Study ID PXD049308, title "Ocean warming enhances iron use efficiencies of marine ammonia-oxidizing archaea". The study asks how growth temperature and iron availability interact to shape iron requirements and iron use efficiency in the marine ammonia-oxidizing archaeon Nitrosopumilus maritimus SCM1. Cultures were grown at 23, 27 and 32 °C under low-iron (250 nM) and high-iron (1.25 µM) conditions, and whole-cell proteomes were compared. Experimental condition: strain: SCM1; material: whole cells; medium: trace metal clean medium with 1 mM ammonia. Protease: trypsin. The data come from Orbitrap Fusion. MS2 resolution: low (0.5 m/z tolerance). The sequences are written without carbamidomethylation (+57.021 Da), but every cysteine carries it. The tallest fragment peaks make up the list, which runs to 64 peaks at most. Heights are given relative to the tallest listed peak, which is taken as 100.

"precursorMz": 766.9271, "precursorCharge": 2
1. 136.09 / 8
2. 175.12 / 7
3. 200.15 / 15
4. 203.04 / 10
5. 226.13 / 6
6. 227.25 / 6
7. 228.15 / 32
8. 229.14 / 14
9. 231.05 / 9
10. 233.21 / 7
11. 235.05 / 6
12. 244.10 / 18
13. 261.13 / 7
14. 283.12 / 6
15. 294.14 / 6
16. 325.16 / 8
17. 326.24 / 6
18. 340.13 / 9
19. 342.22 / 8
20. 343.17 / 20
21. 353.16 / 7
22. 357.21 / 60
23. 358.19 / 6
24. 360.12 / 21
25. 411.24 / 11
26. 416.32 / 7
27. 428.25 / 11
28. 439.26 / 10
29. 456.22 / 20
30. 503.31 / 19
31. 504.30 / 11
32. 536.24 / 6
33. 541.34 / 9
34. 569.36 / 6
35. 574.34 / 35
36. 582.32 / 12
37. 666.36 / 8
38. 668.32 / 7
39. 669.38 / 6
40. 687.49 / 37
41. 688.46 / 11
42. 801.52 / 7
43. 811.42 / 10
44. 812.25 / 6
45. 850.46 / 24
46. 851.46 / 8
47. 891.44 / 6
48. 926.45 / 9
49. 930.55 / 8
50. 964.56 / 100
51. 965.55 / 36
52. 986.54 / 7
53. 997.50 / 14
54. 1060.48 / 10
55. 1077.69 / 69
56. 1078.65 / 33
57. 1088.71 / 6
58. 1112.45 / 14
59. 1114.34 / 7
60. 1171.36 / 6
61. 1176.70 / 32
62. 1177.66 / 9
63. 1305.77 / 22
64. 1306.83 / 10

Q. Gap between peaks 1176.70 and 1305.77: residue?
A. Gap of 129.07 observed, consistent with residue mass 129.04 for glutamate (E).

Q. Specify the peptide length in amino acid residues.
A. 13 residues in total.

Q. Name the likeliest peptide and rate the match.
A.
1) LNEVINYLASIQR (confidence 99%)

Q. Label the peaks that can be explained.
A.
immonium Y: 136.09
y1+: 175.12
a2+: 200.15
b2+: 228.15
b3-NH3+: 340.13
b3+: 357.21
b3+ isotope: 358.19
y3+: 416.32
a4+: 428.25
b4-NH3+: 439.26
b4+: 456.22
y4+: 503.31
a5+: 541.34
b5+: 569.36
y5+: 574.34
b6-NH3+: 666.36
y6+: 687.49
y6+ isotope: 688.46
y7+: 850.46
y7+ isotope: 851.46
y8+: 964.56
y8+ isotope: 965.55
y9+: 1077.69
y9+ isotope: 1078.65
y10+: 1176.70
y10+ isotope: 1177.66
y11+: 1305.77
y11+ isotope: 1306.83